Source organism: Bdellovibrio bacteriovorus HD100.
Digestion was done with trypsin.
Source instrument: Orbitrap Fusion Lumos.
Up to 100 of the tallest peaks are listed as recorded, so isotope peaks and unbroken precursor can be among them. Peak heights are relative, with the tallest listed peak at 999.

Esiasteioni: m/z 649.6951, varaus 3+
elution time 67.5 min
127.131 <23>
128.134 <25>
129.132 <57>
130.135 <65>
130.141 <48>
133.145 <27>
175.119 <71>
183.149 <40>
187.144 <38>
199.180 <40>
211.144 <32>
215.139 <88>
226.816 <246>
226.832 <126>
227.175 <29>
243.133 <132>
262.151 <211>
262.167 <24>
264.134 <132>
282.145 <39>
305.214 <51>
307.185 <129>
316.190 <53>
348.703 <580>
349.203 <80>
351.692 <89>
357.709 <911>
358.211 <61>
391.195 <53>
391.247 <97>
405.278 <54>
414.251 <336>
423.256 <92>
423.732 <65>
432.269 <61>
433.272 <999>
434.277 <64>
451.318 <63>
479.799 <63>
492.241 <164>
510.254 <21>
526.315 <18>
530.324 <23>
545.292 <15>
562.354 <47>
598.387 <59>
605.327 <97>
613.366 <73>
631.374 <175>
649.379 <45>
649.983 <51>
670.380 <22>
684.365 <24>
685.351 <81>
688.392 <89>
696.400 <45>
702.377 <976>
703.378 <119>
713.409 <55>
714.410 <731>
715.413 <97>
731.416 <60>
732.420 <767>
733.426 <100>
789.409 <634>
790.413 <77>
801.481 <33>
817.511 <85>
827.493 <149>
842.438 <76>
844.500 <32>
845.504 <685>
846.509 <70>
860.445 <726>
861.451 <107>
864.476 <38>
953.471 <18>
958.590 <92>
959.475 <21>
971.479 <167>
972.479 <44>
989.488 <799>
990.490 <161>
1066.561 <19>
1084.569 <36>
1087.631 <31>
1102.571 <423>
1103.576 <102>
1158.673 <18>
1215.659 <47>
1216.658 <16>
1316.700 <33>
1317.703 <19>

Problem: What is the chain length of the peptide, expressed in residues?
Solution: 15 amino acid residues.

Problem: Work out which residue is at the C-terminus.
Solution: Residue: arginine (R).

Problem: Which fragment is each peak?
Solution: [(175.119, "y(1) +R"), (262.151, "y(2) +S"), (391.195, "y(3) +E"), (492.241, "y(4) +T"), (605.327, "y(5) +L"), (702.377, "y(6) +P"), (351.692, "y(6) 2+"), (789.409, "y(7) +S"), (860.445, "y(8) +A"), (989.488, "y(9) +E"), (1102.571, "y(10) +I"), (1215.659, "y(11) +I"), (1316.700, "y(12) +T"), (433.272, "b(1) +[TMTpro]-Q"), (530.324, "b(2) +P"), (631.374, "b(3) +T"), (732.420, "b(4) +T"), (845.504, "b(5) +I"), (958.590, "b(6) +I"), (1087.631, "b(7) +E"), (1158.673, "b(8) +A"), (684.365, "y(6)-H2O"), (685.351, "y(6)-NH3"), (842.438, "y(8)-H2O"), (971.479, "y(9)-H2O"), (1084.569, "y(10)-H2O"), (613.366, "b(3)-H2O"), (714.410, "b(4)-H2O"), (827.493, "b(5)-H2O"), (405.278, "a(1)"), (817.511, "a(5)"), (183.149, "int(PL-CO)"), (187.144, "int(TI-CO)"), (199.180, "int(II-CO)"), (211.144, "int(PL)"), (215.139, "int(TI)"), (227.175, "int(II)"), (243.133, "int(IE)"), (305.214, "tag ion"), (127.131, "reporter"), (128.134, "reporter"), (129.132, "reporter"), (130.135, "reporter"), (130.141, "reporter"), (133.145, "reporter"), (434.277, "b(1) iso1"), (703.378, "y(6) iso1"), (715.413, "b(4)-H2O iso1"), (733.426, "b(4) iso1"), (790.413, "y(7) iso1"), (846.509, "b(5) iso1"), (861.451, "y(8) iso1"), (972.479, "y(9)-H2O iso1"), (990.490, "y(9) iso1"), (1103.576, "y(10) iso1"), (1216.658, "y(11) iso1"), (1317.703, "y(12) iso1")]

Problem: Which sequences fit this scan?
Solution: [TMTpro]-QPTTIIEASPLTESR (confident, 99%)

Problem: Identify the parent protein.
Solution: Outer membrane protein beta-barrel domain-containing protein (Bd1542, Q6MMT1), residues 83 to 97.

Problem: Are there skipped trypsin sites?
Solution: It has none.

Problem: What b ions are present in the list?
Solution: b1, b2, b3, b4, b5, b6, b7 and b8.

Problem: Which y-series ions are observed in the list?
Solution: y1, y2, y3, y4, y5, y6, y7, y8, y9, y10, y11 and y12.